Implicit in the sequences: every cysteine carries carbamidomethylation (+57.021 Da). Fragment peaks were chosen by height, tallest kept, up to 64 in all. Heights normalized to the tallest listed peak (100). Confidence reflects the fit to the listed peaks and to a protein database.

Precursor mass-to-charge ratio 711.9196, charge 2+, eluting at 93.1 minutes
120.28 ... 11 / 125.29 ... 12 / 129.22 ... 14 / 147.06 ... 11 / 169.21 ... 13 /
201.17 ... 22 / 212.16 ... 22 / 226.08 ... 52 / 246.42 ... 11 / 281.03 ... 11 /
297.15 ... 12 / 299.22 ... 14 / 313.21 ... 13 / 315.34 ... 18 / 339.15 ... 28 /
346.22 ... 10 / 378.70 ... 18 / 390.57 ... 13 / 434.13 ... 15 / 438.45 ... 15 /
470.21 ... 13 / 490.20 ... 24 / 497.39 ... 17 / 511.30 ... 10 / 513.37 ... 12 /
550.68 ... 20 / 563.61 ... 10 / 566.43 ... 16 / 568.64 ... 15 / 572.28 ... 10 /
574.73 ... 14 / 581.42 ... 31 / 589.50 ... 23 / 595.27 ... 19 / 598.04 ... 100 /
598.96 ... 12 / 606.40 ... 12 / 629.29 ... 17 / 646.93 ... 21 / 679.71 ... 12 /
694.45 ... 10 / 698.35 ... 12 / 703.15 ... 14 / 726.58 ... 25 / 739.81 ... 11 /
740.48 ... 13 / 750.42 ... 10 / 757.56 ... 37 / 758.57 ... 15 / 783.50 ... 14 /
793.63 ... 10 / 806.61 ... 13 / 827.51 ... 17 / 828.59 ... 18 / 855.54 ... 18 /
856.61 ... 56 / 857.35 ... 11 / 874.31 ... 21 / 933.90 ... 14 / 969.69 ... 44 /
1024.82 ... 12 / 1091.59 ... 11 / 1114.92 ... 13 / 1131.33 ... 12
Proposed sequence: DLPQIVQGIIAQK (very strong)
Formula: C64H111N17O19 | Calculated mass: 1421.8242 Da | Precursor error: +0.3 ppm | Source protein: Adenosyl-hopene transferase HpnH (hpnH, A0A1S1P3Y7) | Position in protein: 88-100 | Precursor neutral mass: 1421.825 Da
Labelled peaks:
598.04 → y11^2
856.61 → y8
969.69 → y9
757.56 → y7
201.17 → a2
315.34 → y6^2
629.29 → y6
758.57 → y7 13C
703.15 → prec-H2O^2
129.22 → y1-H2O
740.48 → y7-NH3
147.06 → y1
346.22 → y3
572.28 → y5

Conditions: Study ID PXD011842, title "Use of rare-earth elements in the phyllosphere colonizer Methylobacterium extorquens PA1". Biological source: Methylorubrum extorquens PA1. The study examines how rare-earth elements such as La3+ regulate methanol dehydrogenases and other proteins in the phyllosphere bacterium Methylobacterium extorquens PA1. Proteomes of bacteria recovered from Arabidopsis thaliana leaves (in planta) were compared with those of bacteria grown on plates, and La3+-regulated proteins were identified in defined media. Sample details: strain: PA1; material: bacterial cells. Protease: trypsin. The measurements used Orbitrap Fusion as the mass spectrometer and HCD for fragmentation. Fragment m/z values are accurate only to about 0.5.